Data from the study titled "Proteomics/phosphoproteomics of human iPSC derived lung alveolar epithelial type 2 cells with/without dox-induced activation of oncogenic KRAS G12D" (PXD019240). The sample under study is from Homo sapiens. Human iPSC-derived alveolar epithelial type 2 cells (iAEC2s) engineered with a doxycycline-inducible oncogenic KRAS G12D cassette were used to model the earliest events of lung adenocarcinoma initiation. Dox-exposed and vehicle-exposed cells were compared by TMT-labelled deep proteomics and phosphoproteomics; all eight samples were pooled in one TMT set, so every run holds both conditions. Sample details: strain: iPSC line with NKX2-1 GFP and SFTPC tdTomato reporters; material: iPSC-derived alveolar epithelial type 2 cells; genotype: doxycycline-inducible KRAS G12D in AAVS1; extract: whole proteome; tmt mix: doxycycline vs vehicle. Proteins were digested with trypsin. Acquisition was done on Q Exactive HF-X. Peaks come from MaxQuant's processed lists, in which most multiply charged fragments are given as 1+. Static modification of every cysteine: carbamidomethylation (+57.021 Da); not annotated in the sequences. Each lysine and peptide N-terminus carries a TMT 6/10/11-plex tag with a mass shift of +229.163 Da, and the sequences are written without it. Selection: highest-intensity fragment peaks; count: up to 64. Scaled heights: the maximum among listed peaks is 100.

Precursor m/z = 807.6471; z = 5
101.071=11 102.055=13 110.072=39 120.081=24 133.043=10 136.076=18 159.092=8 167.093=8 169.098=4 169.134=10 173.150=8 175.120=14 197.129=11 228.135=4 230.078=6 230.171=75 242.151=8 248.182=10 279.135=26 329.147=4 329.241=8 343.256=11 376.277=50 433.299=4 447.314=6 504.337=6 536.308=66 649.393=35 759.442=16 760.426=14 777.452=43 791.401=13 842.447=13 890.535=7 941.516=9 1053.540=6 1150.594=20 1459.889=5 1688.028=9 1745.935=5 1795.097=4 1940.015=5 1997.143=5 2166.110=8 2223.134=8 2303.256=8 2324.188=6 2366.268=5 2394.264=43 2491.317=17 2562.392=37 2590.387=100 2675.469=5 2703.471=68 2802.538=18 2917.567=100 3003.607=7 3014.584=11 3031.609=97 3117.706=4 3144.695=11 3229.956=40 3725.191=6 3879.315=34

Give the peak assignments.
  376.277 y1 +K
  536.308 y2 +C
  649.393 y3 +L
  777.452 y4 +Q
  890.535 y5 +I
  343.256 b1 +L
  2394.264 b15
  2491.317 b16 +P
  2590.387 b17 +V
  2703.471 b18 +I
  2802.538 b19 +V
  2917.567 b20 +D
  3031.609 b21 +N
  3144.695 b22 +L
  759.442 y4-H2O
  760.426 y4-NH3
  3014.584 b21-NH3
  2366.268 a15
  2562.392 a17
  2675.469 a18
  3003.607 a21
  169.134 int(PV-CO)
  197.129 int(PV)
  228.135 int(NL)
  230.078 int(DN)
  242.151 int(IQ)
  329.147 int(VDN)
  101.071 Imm-Q
  102.055 Imm-E
  133.043 Imm-C(cam)
  136.076 Imm-Y
  159.092 Imm-W
  230.171 whole tag

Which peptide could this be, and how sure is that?
LWQTTEEIPKRETYCPVIVDNLIQLCK
Chance of being right: 99%

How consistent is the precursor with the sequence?
By calculation the m/z is 807.6471, which means an error of 0.0 ppm.

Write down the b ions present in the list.
b1, b15, b16, b17, b18, b19, b20, b21 and b22.

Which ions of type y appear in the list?
y1, y2, y3, y4 and y5.